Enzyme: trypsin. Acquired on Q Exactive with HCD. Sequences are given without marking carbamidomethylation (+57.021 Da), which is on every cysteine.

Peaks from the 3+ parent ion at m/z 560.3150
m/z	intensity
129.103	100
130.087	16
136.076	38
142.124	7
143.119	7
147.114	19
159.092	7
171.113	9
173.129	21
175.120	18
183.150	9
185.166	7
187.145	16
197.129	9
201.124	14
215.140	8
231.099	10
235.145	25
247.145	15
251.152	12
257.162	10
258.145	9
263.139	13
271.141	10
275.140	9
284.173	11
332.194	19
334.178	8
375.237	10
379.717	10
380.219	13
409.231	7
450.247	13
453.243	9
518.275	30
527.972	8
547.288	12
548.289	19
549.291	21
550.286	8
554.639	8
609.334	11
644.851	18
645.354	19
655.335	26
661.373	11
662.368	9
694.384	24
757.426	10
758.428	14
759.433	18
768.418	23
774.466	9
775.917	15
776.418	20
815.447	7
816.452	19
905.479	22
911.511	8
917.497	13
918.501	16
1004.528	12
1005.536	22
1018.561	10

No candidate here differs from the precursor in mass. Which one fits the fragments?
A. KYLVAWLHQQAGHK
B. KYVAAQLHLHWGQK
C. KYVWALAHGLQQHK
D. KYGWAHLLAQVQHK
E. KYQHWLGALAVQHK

B = KYVAAQLHLHWGQK.

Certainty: very high
Fragment ions: 129.10 is y1-H2O, 136.08 is Y immonium, 518.28 is y4, 655.34 is y5, 694.38 is y12++, 768.42 is y6, 905.48 is y7, 776.42 is y13++ isotope, 147.11 is y1, 645.35 is y11++ isotope, 332.19 is y3, 644.85 is y11++, 130.09 is y1-NH3, 775.92 is y13++, 450.25 is int. AQLH, 609.33 is y10++, 661.37 is b6, 1018.56 is y8, 257.16 is y2-H2O, 757.43 is b7-NH3, 271.14 is int. AAQ, 258.15 is y2-NH3, 275.14 is b2-NH3, 453.24 is y7++, 911.51 is b8, 554.64 is precursor-NH3+++, 334.18 is int. YVA, 159.09 is W immonium